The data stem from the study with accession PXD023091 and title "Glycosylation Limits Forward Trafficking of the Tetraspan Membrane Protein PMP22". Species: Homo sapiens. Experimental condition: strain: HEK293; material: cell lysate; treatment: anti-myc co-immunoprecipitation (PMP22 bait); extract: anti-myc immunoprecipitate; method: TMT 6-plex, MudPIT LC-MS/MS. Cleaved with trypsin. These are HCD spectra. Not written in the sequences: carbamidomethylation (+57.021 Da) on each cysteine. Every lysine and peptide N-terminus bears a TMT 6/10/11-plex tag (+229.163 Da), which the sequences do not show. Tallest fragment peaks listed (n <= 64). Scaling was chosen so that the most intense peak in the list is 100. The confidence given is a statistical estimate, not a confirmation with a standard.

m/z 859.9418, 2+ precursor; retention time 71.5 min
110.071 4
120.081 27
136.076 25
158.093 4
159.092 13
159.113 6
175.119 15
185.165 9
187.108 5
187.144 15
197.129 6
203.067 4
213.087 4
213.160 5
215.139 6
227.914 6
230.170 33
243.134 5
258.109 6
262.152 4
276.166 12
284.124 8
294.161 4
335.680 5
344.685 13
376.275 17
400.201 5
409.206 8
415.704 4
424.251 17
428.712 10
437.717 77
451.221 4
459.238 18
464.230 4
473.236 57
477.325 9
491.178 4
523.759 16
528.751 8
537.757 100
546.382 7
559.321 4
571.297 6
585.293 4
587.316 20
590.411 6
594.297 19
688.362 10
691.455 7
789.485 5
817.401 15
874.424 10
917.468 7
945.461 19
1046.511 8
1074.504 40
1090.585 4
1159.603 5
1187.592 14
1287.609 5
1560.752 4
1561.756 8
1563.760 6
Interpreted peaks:
424.251 b2 +GH
587.316 b3 +Y
688.362 b4 +T
817.401 b5 +E
874.424 b6 +G
945.461 b7 +A
473.236 b7++
1074.504 b8 +E
537.757 b8++
1187.592 b9 +L
594.297 b9++
213.160 y2-H2O
464.230 b7-H2O++
528.751 b8-H2O++
585.293 b9-H2O++
559.321 a3
917.468 a7
1046.511 a8
159.113 SV-CO internal
187.108 SV internal
203.067 DS internal
215.139 EL-CO internal
243.134 EL internal
258.109 EGA internal
110.071 immonium H
136.076 immonium Y
230.170 tag ion
What it could be:
- GHYTEGAELVDSVL, very strong, 99%
Elemental formula: C73[13C]4H120N17[15N]O26
Intensity explained: 55%
Measured neutral mass: 1717.869 Da
Residues whose order the peaks leave open: G1-H2, V10-L14